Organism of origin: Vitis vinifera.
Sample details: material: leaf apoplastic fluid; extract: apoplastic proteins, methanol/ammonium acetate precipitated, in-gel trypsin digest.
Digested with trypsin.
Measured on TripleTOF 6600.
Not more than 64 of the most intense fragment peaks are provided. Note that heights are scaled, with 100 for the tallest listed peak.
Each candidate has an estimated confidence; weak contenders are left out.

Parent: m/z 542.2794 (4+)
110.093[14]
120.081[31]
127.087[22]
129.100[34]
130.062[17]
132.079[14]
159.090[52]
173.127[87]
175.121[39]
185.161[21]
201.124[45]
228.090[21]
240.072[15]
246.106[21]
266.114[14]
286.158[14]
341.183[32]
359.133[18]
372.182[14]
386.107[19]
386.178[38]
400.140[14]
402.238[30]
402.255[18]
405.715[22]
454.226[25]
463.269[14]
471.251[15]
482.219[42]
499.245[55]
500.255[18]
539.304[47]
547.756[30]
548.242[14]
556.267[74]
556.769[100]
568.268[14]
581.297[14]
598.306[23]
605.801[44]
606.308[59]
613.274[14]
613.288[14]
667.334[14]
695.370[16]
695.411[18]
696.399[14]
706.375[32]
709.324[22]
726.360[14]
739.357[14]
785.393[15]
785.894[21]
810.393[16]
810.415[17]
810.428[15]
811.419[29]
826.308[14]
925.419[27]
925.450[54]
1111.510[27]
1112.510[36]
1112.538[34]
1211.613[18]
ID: VGDNIVSASLVWDDGVHQVR 0.99
Mods: none
Precursor mass error: +0.9 ppm
Explained intensity: 63%
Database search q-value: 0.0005
Neutral mass: 2165.088 Da
Residues whose order the peaks leave open: V1-N4, S7-L10, G15-V16, Q18-V19
Fragment assignments: 129.10 a2, 159.09 immonium W, 173.13 internal SL-CO, 175.12 y1, 201.12 internal SL, 246.11 internal SAS, 286.16 internal VW, 386.18 b4, 402.24 y3, 405.72 y7++, 454.23 y8-H2O++, 471.25 a5, 482.22 b5-NH3, 499.25 b5, 500.26 b5 isotope, 539.30 y4, 547.76 y9-NH3++, 556.27 y9++, 556.77 y9++ isotope, 581.30 b6-NH3, 598.31 b6, 605.80 y10++, 606.31 y10++ isotope, 667.33 b7-H2O, 695.41 y6, 739.36 b8-NH3, 810.43 y7, 925.45 y8, 1111.51 y9, 1112.51 y9 isotope